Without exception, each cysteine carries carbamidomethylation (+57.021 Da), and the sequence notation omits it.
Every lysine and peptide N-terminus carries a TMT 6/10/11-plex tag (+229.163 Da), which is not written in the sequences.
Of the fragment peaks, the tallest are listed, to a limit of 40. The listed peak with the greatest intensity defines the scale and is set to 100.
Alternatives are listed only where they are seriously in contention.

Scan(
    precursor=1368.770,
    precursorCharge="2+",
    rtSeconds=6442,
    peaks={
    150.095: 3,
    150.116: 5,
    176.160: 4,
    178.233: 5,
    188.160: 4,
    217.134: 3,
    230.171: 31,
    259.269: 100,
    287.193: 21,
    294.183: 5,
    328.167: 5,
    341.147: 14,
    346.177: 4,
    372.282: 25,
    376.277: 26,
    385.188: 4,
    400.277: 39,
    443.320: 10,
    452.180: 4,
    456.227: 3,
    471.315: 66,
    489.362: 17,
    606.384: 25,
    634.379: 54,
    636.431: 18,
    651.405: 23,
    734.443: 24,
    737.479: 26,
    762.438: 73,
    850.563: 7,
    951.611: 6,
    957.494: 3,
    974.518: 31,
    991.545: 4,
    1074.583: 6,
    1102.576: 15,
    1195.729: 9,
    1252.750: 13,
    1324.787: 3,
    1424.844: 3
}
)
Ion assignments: y1 376.28, y2 489.36, y3 636.43, y4 737.48, y5 850.56, y6 951.61, y8 1195.73, y9 1252.75, y11 1424.84, b1 287.19, b2 400.28, b3 471.32, b4 634.38, b5 762.44, b7 974.52, b8 1102.58, b7-NH3 957.49, a2 372.28, a3 443.32, a4 606.38, a5 734.44, a8 1074.58, PFT-H2O internal 328.17, QPD internal 341.15, PFT internal 346.18, whole tag 230.17
Call: GIAYQPDQPLTAGPFTITFLK
Estimated confidence: secure, 99%
Modified residues: only the fixed ones; Chemical formula: C124[13C]8H204N26[15N]2O34; Monoisotopic mass: 2735.5304 Da; Matched intensity: 77%; Taxon: Bacillus subtilis; Neutral mass: 2735.525 Da

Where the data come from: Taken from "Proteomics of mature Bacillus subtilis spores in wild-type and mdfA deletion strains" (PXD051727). Source organism: Bacillus subtilis PY79. Sample conditions: strain: PY79; material: mature spores; extract: high pH reversed-phase peptide fraction; fraction: 8. Digested with trypsin. Tandem mass spectra were obtained on Orbitrap Fusion.